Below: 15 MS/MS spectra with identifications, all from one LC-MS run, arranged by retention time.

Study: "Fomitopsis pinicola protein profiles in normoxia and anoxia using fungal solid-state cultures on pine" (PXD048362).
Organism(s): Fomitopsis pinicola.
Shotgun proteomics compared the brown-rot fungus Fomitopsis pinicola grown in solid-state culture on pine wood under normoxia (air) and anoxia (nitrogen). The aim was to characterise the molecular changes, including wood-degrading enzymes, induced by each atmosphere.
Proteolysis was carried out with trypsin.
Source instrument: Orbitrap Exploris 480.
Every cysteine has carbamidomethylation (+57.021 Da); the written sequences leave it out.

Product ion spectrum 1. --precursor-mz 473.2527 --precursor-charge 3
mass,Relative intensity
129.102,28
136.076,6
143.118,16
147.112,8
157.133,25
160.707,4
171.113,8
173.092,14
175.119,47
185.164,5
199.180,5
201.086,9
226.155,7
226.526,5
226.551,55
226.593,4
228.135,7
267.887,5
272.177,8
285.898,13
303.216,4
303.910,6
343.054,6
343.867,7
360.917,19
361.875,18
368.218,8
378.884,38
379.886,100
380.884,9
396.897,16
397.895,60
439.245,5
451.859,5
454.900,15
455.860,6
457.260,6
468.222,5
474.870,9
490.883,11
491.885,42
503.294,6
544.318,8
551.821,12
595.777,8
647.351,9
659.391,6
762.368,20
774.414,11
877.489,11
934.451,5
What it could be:
1. AEDPKAFGEAVKR (high, 90%)
Protein: Dihydroxyacetone kinase (FOMPIDRAFT_1023465, S8FHL0) | Residues: 387-399 | Neutral mass: 1416.736 Da
Annotation:
- 175.119: y1
- 173.092: a2
- 551.821: y10^2+
- 877.489: y8
- 201.086: b2
- 368.218: y10^3+
- 503.294: y9^2+
- 659.391: y6
- 439.245: y8^2+
- 303.216: y2

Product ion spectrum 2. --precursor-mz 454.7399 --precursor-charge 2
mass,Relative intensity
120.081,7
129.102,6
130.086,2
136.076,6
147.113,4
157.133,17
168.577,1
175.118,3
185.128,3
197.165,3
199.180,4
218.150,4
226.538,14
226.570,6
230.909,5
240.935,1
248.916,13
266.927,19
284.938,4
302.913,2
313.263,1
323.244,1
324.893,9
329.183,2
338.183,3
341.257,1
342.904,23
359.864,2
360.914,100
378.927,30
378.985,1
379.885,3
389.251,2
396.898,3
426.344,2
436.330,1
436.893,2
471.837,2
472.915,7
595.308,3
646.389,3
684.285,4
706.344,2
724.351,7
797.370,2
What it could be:
1. AIETFEAK (high, 90%)
Protein: ATP synthase subunit d, mitochondrial (FOMPIDRAFT_1022482, S8EIG5) | Residues: 91-98 | Neutral mass: 907.465 Da
Annotation:
- 157.133: a2
- 724.351: y6
- 120.081: immonium F
- 129.102: y1-H2O
- 147.113: y1
- 218.150: y2
- 185.128: b2
- 595.308: y5
- 130.086: y1-NH3
- 329.183: y3-H2O
- 706.344: y6-H2O

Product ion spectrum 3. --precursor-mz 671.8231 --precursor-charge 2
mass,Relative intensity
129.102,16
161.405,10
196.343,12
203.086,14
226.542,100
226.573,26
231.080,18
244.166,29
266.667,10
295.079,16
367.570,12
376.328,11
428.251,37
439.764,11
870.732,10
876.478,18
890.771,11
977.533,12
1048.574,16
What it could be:
1. M(ox)M(ox)ATYSVVPSPK (high, 90%)
Neutral mass: 1341.632 Da
Annotation:
- 428.251: y4
- 244.166: y2
- 876.478: y8
- 231.080: b2-CH4SO
- 129.102: y1-H2O
- 1048.574: y10
- 295.079: b2
- 977.533: y9

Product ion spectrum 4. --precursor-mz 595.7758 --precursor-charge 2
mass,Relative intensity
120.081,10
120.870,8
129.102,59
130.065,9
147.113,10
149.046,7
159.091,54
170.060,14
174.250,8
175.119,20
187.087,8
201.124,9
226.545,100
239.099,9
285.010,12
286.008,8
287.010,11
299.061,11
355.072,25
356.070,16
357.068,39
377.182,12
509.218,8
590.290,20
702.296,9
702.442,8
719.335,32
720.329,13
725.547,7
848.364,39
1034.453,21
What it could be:
1. GVWEENVSDR (very high, 99%)
Protein: SCD domain-containing protein (FOMPIDRAFT_1116844, S8EG01) | Residues: 515-524 | Neutral mass: 1189.537 Da
Annotation:
- 129.102: a2
- 159.091: immonium W
- 848.364: y7
- 719.335: y6
- 1034.453: y8
- 590.290: y5
- 175.119: y1
- 377.182: y3
- 702.296: y6-NH3
- 509.218: y8-NH3^2+

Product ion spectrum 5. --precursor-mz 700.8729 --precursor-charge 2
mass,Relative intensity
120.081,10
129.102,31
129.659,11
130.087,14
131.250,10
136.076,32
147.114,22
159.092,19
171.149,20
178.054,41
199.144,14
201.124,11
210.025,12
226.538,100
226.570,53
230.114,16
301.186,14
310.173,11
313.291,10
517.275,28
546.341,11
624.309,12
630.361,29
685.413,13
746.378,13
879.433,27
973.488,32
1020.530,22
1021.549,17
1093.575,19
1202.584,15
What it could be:
1. VVTQDLDLPSSAR (high, 90%)
Protein: Cryptic loci regulator 2 N-terminal domain-containing protein (FOMPIDRAFT_1049508, S8FR59) | Residues: 154-166 | Neutral mass: 1399.731 Da
Annotation:
- 973.488: y9
- 630.361: y6
- 517.275: y5
- 171.149: a2
- 1202.584: y11
- 199.144: b2

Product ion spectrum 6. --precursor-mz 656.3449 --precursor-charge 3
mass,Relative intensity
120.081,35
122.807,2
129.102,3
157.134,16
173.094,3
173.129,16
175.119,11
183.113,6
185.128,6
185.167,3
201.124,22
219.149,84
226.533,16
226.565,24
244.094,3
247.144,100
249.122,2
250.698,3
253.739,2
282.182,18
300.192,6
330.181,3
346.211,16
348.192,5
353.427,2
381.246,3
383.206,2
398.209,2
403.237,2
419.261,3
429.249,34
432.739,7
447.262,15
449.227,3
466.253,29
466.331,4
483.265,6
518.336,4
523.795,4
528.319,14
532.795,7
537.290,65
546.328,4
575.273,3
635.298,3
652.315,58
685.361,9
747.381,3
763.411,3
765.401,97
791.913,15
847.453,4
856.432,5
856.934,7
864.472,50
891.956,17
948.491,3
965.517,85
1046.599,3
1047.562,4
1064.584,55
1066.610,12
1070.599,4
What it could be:
1. AIAEGGVGGEEEVPLEVRR (high, 90%)
Protein: BRO domain-containing protein 1 (FOMPIDRAFT_1014869, S8EG37) | Residues: 424-442 | Neutral mass: 1966.013 Da
Annotation:
- 891.956: y17^2+
- 157.134: a2
- 791.913: y15^2+
- 175.119: y1
- 685.361: y12^2+
- 856.934: y16^2+ iso1
- 185.128: b2
- 856.432: y16^2+
- 948.491: y18^2+
- 763.411: y14^2+

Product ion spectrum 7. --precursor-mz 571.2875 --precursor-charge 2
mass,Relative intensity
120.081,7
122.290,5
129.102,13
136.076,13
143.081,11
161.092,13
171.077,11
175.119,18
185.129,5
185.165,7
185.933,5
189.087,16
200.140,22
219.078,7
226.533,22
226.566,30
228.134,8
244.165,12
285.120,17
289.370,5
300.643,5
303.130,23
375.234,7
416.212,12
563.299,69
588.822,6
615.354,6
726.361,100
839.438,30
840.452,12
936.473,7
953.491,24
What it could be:
1. STNLYGMSLR (very high, 99%)
Protein: D-lactate dehydrogenase (cytochrome) (FOMPIDRAFT_129619, S8FJL4) | Residues: 347-356 | Neutral mass: 1140.560 Da
Annotation:
- 726.361: y6
- 563.299: y5
- 839.438: y7
- 953.491: y8
- 303.130: b3
- 200.140: internal NL-CO
- 175.119: y1
- 285.120: b3-H2O
- 189.087: b2
- 136.076: immonium Y
- 161.092: a2
- 416.212: b4
- 171.077: b2-H2O
- 228.134: internal NL
- 219.078: internal MS
- 936.473: y8-NH3
- 375.234: y3

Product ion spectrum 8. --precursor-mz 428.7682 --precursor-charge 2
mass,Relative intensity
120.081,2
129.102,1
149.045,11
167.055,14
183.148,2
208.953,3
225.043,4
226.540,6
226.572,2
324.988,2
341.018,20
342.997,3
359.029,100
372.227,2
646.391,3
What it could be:
1. LPPLAFAK (high, 90%)
Neutral mass: 855.522 Da
Annotation:
- 646.391: y6
- 372.227: y7^2+
- 120.081: immonium F
- 183.148: a2
- 129.102: y1-H2O

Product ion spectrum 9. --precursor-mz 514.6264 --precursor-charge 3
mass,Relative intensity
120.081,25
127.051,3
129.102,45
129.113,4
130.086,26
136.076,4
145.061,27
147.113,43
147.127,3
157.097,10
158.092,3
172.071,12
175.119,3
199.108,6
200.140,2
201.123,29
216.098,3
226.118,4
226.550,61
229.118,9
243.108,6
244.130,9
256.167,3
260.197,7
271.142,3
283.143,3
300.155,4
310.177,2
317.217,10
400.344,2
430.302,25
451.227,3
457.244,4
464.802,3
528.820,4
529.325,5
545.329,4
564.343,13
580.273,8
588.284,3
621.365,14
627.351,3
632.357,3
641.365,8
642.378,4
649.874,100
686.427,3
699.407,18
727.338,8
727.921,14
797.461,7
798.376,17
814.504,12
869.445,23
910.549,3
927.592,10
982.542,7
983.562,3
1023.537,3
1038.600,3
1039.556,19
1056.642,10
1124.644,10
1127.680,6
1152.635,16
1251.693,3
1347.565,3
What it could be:
1. SGVGNAELLRDLGIK (very high, 99%)
Protein: Glucose-methanol-choline oxidoreductase N-terminal domain-containing protein (FOMPIDRAFT_1030775, S8FNA5) | Residues: 283-297 | Neutral mass: 1540.857 Da
Annotation:
- 649.874: y12^2+
- 129.102: y1-H2O
- 147.113: y1
- 145.061: b2
- 130.086: y1-NH3
- 430.302: y4
- 699.407: y13^2+
- 727.921: y14^2+
- 621.365: y11^2+
- 564.343: y10^2+
- 172.071: internal GN
- 157.097: internal GV
- 317.217: y3
- 927.592: y8
- 1056.642: y9
- 244.130: b3
- 641.365: y12-NH3^2+
- 260.197: y2
- 1127.680: y10
- 243.108: internal GNA
- 529.325: y9^2+ iso1
- 528.820: y9^2+
- 226.118: b3-H2O
- 545.329: y5
- 129.113: immonium R
- 127.051: b2-H2O
- 271.142: internal VGN
- 283.143: b4-H2O
Apparently also in the isolation window: DLAFEFER (2+, m/z 513.75): y1 175.119, b2 229.118, b3 300.155, y3 451.227, y4 580.273, y5 727.338, y6 798.376

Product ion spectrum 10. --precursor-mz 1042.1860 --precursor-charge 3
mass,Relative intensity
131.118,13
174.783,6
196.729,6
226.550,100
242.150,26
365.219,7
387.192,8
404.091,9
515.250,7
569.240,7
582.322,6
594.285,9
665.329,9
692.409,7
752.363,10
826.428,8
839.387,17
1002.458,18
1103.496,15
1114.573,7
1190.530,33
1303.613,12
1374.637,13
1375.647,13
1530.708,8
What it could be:
1. IQSADLAAQKPGEAVDGVALSTYSSANDFAK (high, 90%)
Protein: Glucosidase II subunit alpha (FOMPIDRAFT_158335, S8ECS5) | Residues: 865-895 | Neutral mass: 3123.536 Da
Annotation:
- 1190.530: y11
- 242.150: b2
- 1002.458: y9
- 839.387: y8
- 1103.496: y10
- 1375.647: y13 iso1
- 1374.637: y13
- 1303.613: y12
- 752.363: y7
- 594.285: y5
- 665.329: y6
- 826.428: b17^2+
- 365.219: y3
- 515.250: b5

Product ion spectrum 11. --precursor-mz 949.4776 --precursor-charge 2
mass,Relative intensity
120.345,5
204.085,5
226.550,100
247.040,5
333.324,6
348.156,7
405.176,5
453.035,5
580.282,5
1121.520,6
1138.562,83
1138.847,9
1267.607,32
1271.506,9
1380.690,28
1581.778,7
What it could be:
1. VAM(ox)SLLEPNAYINYQR (high, 90%)
Protein: Aconitate hydratase, mitochondrial (FOMPIDRAFT_1051810, S8FI30) | Residues: 14-29 | Neutral mass: 1896.941 Da
Annotation:
- 1138.562: y9
- 1267.607: y10
- 1380.690: y11
- 348.156: internal M(ox)SL
- 405.176: b4
- 580.282: y4

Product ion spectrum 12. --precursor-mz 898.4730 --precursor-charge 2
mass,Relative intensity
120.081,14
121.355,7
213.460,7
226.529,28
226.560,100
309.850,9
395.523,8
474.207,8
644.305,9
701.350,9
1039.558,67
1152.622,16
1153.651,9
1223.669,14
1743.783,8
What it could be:
1. AVCELALPQLGPETAAR (high, 90%)
Protein: Uncharacterized protein (FOMPIDRAFT_1027415, S8G4S6) | Residues: 582-598 | Neutral mass: 1794.931 Da
Annotation:
- 1039.558: y10
- 1152.622: b11
- 1223.669: y12
- 644.305: b6
- 701.350: y7

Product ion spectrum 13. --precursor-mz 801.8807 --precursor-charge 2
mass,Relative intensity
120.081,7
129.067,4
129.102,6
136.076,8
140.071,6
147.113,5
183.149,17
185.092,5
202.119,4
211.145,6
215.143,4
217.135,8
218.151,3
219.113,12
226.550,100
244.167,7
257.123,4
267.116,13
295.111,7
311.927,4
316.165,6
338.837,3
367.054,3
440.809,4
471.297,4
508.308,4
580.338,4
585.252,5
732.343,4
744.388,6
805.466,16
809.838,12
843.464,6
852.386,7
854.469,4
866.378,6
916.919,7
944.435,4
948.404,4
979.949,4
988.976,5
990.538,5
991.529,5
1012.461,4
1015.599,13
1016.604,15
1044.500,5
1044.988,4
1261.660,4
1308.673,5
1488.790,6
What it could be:
1. YMMEDVYSIGGIPK (high, 90%)
Protein: dihydroxy-acid dehydratase (FOMPIDRAFT_1139423, S8EJI8) | Residues: 317-330 | Neutral mass: 1601.747 Da
Annotation:
- 267.116: a2
- 136.076: immonium Y
- 244.167: y2
- 295.111: b2
- 129.102: y1-H2O
- 147.113: y1
- 1308.673: y12
- 471.297: y5

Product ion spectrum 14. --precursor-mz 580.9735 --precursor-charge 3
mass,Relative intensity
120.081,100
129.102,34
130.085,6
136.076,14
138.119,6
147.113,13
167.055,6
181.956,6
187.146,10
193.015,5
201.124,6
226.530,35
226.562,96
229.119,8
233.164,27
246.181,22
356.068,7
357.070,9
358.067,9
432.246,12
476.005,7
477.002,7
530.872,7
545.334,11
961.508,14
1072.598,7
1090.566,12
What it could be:
1. FLDFKESTDLIADVK (high, 90%)
Protein: alcohol dehydrogenase (FOMPIDRAFT_1032108, S8FFE8) | Residues: 230-244 | Neutral mass: 1739.899 Da
Annotation:
- 120.081: immonium F
- 129.102: y1-H2O
- 233.164: a2
- 246.181: y2
- 961.508: y9
- 147.113: y1
- 1090.566: y10
- 432.246: y4
- 545.334: y5
- 229.119: internal LD
- 201.124: internal LD-CO
- 130.085: y1-NH3

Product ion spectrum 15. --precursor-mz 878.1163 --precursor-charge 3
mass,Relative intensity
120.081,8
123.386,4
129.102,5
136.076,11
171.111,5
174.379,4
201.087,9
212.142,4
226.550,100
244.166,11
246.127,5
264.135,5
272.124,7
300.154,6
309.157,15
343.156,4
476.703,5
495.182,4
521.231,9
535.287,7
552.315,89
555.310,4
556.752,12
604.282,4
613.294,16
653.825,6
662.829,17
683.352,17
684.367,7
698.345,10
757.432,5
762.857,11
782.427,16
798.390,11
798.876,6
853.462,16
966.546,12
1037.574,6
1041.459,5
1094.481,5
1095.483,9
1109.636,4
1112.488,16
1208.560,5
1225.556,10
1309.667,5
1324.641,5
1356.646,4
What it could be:
1. QYGYEDTLAALVAEAALAVMPPNPK (high, 90%)
Neutral mass: 2631.327 Da
Annotation:
- 552.315: y5
- 683.352: y6
- 853.462: y8
- 782.427: y7
- 1112.488: b10
- 309.157: internal PPN
- 966.546: y9
- 136.076: immonium Y
- 244.166: y2
- 201.087: internal AE
- 535.287: y5-NH3
- 272.124: internal AEA
- 1037.574: y10
- 300.154: internal VAE
- 1094.481: b10-H2O
- 129.102: y1-H2O
- 171.111: internal VA
- 264.135: a2
- 1208.560: b11-NH3
- 1041.459: b9
- 1324.641: b12
- 495.182: b4-NH3